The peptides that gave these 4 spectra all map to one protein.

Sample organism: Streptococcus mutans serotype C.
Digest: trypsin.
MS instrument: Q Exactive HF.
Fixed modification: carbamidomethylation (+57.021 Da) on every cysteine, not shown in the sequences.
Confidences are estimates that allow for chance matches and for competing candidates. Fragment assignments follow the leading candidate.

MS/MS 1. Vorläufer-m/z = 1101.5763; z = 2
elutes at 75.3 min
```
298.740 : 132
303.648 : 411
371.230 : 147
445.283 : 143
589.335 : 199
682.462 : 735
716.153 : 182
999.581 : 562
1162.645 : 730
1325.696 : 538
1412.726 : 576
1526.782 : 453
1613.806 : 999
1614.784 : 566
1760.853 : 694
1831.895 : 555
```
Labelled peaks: y6 (682.46) | y9 +TSE (999.58) | y10 +Y (1162.65) | y11 +Y (1325.70) | y12 +S (1412.73) | y13 +N (1526.78) | y14 +S (1613.81) | y15 +F (1760.85) | y16 +A (1831.90) | b3 +KEI (371.23) | b5 +AF (589.34)
ID: KEIAFSNSYYTSEPVLVVR, 99%

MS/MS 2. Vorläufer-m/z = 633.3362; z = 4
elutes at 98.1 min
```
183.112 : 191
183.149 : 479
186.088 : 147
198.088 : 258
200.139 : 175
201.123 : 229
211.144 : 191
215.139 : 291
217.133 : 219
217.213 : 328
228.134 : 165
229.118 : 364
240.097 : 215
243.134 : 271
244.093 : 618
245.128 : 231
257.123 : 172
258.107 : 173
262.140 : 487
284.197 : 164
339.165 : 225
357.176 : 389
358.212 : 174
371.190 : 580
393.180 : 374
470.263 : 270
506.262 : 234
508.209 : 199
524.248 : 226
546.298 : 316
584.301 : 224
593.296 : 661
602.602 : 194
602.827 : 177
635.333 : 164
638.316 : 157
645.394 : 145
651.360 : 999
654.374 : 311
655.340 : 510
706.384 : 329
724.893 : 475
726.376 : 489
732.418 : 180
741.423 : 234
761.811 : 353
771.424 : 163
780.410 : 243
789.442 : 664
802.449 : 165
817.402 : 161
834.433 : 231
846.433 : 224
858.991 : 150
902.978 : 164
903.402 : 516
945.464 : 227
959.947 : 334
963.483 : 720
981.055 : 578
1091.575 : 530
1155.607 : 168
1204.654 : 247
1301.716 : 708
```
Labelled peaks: y2 +DK (262.14) | y3 +M (393.18) | y4 +L (506.26) | y5 +S (593.30) | y6 +I (706.38) | y7 +Q (834.43) | y8 +E (963.48) | y9 +K (1091.58) | y9^2 (546.30) | y10 +L (1204.65) | y10^2 (602.83) | y11 +P (1301.72) | y11^2 (651.36) | y12^2 +F (724.89) | y14^2 +DQ (846.43) | y15^2 +L (902.98) | b2 +IE (243.13) | b3 +Q (371.19) | b4 +V (470.26) | b5 +N (584.30) | b6 +A (655.34) | b7 +A (726.38) | y7-NH3 (817.40) | y8-H2O (945.46) | y13-NH3^2 (780.41) | b6-NH3 (638.32) | a2 (215.14) | int. IS-H2O (183.11) | int. PL-CO (183.15) | int. NA (186.09) | int. QV-CO (200.14) | int. IS (201.12) | int. PL (211.14) | int. FP-CO (217.13) | int. QV (228.13) | int. LD (229.12) | int. EQ-H2O (240.10) | int. DQ (244.09) | int. FP (245.13) | int. NAA (257.12) | int. EQ (258.11) | int. EQV-H2O (339.17) | int. EQV (357.18) | int. FPL (358.21)
ID: IEQVNAALDQFPLKEQISLMDK, 99%

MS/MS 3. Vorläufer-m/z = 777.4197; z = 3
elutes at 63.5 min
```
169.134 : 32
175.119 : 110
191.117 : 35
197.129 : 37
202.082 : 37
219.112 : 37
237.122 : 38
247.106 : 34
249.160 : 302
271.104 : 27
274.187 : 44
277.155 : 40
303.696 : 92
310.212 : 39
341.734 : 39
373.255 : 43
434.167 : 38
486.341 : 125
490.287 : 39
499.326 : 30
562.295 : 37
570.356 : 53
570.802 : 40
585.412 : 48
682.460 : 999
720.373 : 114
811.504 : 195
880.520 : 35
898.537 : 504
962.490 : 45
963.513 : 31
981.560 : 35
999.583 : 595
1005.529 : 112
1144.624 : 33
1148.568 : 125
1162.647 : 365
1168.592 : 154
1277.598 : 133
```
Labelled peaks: y1 +R (175.12) | y2 +V (274.19) | y3 +V (373.26) | y4 +L (486.34) | y5 +V (585.41) | y6 +P (682.46) | y6^2 (341.73) | y7 +E (811.50) | y8 +S (898.54) | y9 +T (999.58) | y10 +Y (1162.65) | b4 (499.33) | b5 +A (570.36) | b9 (1005.53) | b10 +Y (1168.59) | y8-H2O (880.52) | y10-H2O (1144.62) | int. PV-CO (169.13) | int. AF-CO (191.12) | int. PV (197.13) | int. SN (202.08) | int. AF (219.11) | int. PVL (310.21)
ID: KKEIAFSNSYYTSEPVLVVR, 99%

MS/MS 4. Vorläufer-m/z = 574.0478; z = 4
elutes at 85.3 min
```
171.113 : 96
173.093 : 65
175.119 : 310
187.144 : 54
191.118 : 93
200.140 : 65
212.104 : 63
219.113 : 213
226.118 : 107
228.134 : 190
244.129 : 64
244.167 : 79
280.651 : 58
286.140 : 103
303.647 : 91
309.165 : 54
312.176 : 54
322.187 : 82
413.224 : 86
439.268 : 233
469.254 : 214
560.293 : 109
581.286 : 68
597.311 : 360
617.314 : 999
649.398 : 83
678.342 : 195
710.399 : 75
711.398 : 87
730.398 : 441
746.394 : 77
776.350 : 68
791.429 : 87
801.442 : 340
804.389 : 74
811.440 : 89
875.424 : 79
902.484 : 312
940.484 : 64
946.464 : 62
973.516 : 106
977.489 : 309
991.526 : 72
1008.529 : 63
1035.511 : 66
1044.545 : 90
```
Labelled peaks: y1 +R (175.12) | y2 +H (312.18) | y3 +T (413.22) | y4 +F (560.29) | y4^2 (280.65) | y5 +G (617.31) | y5^2 (309.17) | y6 +L (730.40) | y7 +A (801.44) | y8 +T (902.48) | y10 +AA (1044.55) | b3 +GGI (228.13) | b10 (973.52) | a3 (200.14) | int. GI (171.11) | int. AT (173.09) | int. FA-CO (191.12) | int. FA (219.11) | int. DK (244.13) | int. AVD (286.14)
ID: GGIFAVDKGQFEAATALGFTHR, 99%
Likely also present: KPNVPIEETLQFFR (3+), giving y2 (322.19) | b4 (439.27) | y3 (469.25) | y4 (597.31) | b6 (649.40) | y5 (710.40) | y6 (811.44) | y7 (940.48) | b9 (1008.53)

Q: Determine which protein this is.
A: ABC transporter substrate-binding protein/permease (IGS65_006610, A0AAX1K1S9).

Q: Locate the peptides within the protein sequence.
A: KKEIAFSNSYYTSEPVLVVR (112-131), KEIAFSNSYYTSEPVLVVR (113-131), IEQVNAALDQFPLKEQISLMDK (238-259), GGIFAVDKGQFEAATALGFTHR (399-420).

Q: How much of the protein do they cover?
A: They cover 12% of the protein, 64 of its 517 residues.